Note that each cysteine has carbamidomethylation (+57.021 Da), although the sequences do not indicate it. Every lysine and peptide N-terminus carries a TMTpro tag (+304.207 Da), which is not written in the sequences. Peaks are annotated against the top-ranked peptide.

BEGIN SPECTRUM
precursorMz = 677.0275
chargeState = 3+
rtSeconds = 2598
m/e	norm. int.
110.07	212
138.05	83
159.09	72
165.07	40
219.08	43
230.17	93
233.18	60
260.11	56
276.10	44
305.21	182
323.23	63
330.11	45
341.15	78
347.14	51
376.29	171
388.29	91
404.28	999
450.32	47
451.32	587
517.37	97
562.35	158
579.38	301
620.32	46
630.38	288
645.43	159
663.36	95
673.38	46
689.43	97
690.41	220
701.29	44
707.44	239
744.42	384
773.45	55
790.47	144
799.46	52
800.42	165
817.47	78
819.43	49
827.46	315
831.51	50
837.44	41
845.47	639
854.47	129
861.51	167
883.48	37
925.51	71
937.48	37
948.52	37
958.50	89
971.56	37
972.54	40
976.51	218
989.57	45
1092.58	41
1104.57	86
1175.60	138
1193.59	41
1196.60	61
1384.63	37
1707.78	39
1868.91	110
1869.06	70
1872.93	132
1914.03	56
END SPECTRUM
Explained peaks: 404.28 (b_1) | 845.47 (b_5) | 451.32 (y_1) | 744.42 (b_4) | 827.46 (b_5-H2O) | 579.38 (y_2) | 630.38 (b_3) | 707.44 (y_3) | 690.41 (y_3-NH3) | 976.51 (b_6) | 305.21 (intact tag) | 376.29 (a_1) | 861.51 (y_5-CH4SO) | 562.35 (y_2-NH3) | 790.47 (y_4-CH4SO) | 1175.60 (b_8) | 854.47 (y_4) | 689.43 (y_3-H2O) | 958.50 (b_6-H2O) | 1104.57 (b_7) | 817.47 (a_5) | 341.15 (int PEN) | 925.51 (y_5) | 260.11 (int MQ) | 347.14 (int NTM) | 989.57 (y_6-CH4SO) | 276.10 (int M[Oxidation]Q) | 701.29 (int PENTMQ) | 219.08 (int AM[Oxidation]) | 837.44 (y_4-NH3) | 948.52 (a_6)
Rank 1: VPENTMQAM[Oxidation]QQK [very strong, 99%]
Precursor error: -1.1 ppm | Intensity explained: 72% | Backbone bonds with an ion: 10 of 11 | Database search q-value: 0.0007 | Neutral mass: 2028.061 Da | Stretches of unproven order: P2-E3

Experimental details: The sample was taken from Rattus norvegicus. Experimental condition: material: hippocampus; time: aged (70 weeks old at start); tmt mix: ethanol gavage and water gavage rats; fraction: 4. Digestion: trypsin. Note that the instrument was Q Exactive HF.